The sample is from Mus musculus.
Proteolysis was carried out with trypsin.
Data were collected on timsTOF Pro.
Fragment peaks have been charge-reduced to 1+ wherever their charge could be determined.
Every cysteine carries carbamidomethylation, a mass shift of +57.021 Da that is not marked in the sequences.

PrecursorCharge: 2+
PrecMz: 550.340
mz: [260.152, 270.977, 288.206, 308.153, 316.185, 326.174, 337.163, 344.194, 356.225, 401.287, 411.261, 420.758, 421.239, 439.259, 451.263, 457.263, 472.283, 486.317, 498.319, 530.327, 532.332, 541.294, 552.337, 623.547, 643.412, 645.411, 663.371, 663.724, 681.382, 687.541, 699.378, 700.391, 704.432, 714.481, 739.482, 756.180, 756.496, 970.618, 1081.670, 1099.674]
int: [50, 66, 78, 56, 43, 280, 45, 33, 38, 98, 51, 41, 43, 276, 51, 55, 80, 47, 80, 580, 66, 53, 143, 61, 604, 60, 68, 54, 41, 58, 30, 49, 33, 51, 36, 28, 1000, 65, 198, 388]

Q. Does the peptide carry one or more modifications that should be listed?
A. Yes (hydroxyisobutyrylation on K2).

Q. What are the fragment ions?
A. {"y2 +IR": 288.206, "y3 +L": 401.287, "y4 +E": 530.327, "y5 +L": 643.412, "y6 +L": 756.496, "y7 +K(+86.04)": 970.618, "b3 +EK(+86.04)L": 457.263, "b2-H2O": 326.174, "b3-H2O": 439.259, "b4-H2O": 552.337, "b5-H2O": 681.382, "a2": 316.185, "parent": 1099.674}

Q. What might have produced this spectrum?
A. EK(+86.04)LLELIR, strong, 85%; alternatively EK(+86.04)ILEIIR, very weak, 5%
The sequence fits with Ile and with Leu.

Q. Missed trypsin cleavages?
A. No.

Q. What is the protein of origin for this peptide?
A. Ubiquitin carboxyl-terminal hydrolase 9X (Usp9x, P70398), residues 485 to 492; it is shared, with other genes numbering 2.